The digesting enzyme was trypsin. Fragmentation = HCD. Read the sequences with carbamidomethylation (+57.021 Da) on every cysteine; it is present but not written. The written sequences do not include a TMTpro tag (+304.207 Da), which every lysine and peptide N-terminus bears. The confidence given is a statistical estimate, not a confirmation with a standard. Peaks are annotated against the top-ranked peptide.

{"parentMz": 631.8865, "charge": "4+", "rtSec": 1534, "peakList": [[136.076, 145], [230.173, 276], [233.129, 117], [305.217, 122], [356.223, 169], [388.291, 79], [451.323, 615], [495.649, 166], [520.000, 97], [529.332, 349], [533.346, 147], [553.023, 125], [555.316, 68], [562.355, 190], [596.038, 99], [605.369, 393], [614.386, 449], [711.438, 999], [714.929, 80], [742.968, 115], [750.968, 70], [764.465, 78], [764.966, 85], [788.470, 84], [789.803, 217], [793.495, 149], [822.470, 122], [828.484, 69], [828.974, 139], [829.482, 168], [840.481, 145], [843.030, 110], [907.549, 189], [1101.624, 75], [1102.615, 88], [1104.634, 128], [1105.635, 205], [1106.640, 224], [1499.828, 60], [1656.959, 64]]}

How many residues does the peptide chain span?
It has 11 residues.

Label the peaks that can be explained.
451.323	y1 +K
614.386	y2 +Y
711.438	y3 +P
356.223	y3^2
840.481	y4 +E
742.968	b5^2
495.649	b5^3
793.495	b6^2 +T
529.332	b6^3
843.030	b7^2 +V
562.355	b7^3
907.549	b8^2 +E
605.369	b8^3
822.470	y4-H2O
136.076	imm Y
305.217	whole tag

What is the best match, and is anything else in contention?
KKEGETVEPYK (prob. 0.99)

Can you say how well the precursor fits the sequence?
The deviation from the calculated m/z of 631.8836 is +4.5 ppm.

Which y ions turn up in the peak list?
y1, y2, y3 and y4.